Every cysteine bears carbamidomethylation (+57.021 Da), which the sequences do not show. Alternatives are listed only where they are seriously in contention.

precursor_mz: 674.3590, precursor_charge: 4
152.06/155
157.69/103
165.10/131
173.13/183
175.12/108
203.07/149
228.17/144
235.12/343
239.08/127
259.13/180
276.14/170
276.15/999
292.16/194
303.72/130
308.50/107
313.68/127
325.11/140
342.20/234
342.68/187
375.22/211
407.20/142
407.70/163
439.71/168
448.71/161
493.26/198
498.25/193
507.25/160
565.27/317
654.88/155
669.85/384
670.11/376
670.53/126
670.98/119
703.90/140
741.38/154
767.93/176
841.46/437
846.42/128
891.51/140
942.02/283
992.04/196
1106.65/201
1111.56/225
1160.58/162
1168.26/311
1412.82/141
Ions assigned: 276.15 is y2, 375.22 is y3, 1106.65 is y9, 703.90 is y12^2, 767.93 is y13^2, 841.46 is y14^2, 992.04 is y17^2, 203.07 is b2, 565.27 is b5, 407.20 is b7^2, 507.25 is b9^2, 1160.58 is b10, 259.13 is y2-NH3, 448.71 is b8-H2O^2, 498.25 is b9-H2O^2, 669.85 is precursor-H2O^4, 670.11 is precursor-NH3^4, 228.17 is int. KV, 235.12 is int. PH, 276.14 is int. FQ, 292.16 is int. YK, 342.20 is int. VLE
Suggested sequence: DSKPHFTTVFQNSVYKVLEVVKE (0.90)
Mods: none
Chemical formula: C124H192N30O37
Theoretical neutral mass: 2693.4065 Da
Precursor error: +0.2 ppm

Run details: Protease: trypsin. The method of fragmentation was HCD.